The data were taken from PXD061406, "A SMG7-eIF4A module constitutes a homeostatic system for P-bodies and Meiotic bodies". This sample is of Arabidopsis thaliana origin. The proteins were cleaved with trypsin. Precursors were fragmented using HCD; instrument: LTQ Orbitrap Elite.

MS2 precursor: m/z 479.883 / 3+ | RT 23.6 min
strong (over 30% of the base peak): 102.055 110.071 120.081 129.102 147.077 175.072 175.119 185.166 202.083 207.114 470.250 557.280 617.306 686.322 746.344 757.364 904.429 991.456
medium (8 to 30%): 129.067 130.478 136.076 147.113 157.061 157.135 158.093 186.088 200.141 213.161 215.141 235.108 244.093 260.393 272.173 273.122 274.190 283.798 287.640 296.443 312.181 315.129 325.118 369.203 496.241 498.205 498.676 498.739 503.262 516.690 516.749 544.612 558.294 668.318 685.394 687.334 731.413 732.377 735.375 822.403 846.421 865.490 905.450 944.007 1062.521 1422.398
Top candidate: SSSNASFAESTGHR
Confidence: 0.99
PTMs: none
Elemental formula: C57H88N20O24
Explained intensity: 58%
Cleavages seen: 10 of 13
Labelled peaks:
102.06 immonium E
110.07 immonium H
120.08 immonium F
147.08 a(2)
157.06 b(2)-H2O
158.09 y(1)-NH3
175.07 b(2)
175.12 y(1)
186.09 internal-NA
202.08 internal-SN
207.11 internal-SF-CO
235.11 internal-SF
244.09 b(3)-H2O
273.12 internal-SNA
312.18 y(2)
369.20 y(3)
470.25 y(4)
496.24 y(9)++
557.28 y(5)
668.32 y(6)-H2O
686.32 y(6)
757.36 y(7)
904.43 y(8)
991.46 y(9)